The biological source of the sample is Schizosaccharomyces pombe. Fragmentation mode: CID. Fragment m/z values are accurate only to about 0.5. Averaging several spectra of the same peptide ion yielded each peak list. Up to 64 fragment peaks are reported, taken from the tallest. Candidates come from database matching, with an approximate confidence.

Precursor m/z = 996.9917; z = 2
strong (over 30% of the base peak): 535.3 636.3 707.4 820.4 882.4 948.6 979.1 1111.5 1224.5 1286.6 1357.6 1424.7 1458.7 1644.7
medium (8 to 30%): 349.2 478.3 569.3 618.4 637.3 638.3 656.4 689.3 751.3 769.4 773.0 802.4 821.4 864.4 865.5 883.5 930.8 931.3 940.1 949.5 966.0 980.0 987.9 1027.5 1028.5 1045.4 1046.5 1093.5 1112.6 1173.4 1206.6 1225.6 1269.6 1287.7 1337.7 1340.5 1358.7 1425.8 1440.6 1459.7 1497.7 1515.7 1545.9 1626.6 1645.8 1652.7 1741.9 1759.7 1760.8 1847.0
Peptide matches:
1) NPEDISLLYQLATGEDSK | 99%
Modifications: none
Theoretical neutral mass: 1991.9688 Da
Matched intensity: 85%
Bond coverage: 15 of 17
Protein match: Nucleoporin nup85 (nup85, Q9UUE5)
Location: 344-361
Fragment matches:
y3 349.2
y4 478.3
y5 535.3
y6 636.3
y7 707.4
y8 820.4
y9 948.6
y10 1111.5
y11 1224.5
y12 1337.7
y13 1424.7
y15 1652.7
y17^2+ 940.1
b5 569.3
b6 656.4
b7 769.4
b8 882.4
b9 1045.4
b10 1173.4
b11 1286.6
b12 1357.6
b13 1458.7
b14 1515.7
b15 1644.7
b16 1759.7
b17 1847.0
y7-H2O 689.3
y8-H2O 802.4
y10-H2O 1093.5
y11-H2O 1206.6
b7-H2O 751.3
b8-H2O 864.4
b8-NH3 865.5
b9-H2O 1027.5
b11-NH3 1269.6
b12-NH3 1340.5
b13-H2O 1440.6
b14-H2O 1497.7
b16-H2O 1741.9
prec-H2O^2+ 987.9
y6 isotope 637.3
y8 isotope 821.4
b8 isotope 883.5
y9 isotope 949.5
b9-H2O isotope 1028.5
b9 isotope 1046.5
y10 isotope 1112.6
y11 isotope 1225.6
b11 isotope 1287.7
b12 isotope 1358.7
y13 isotope 1425.8
b13 isotope 1459.7
b15 isotope 1645.8
b16 isotope 1760.8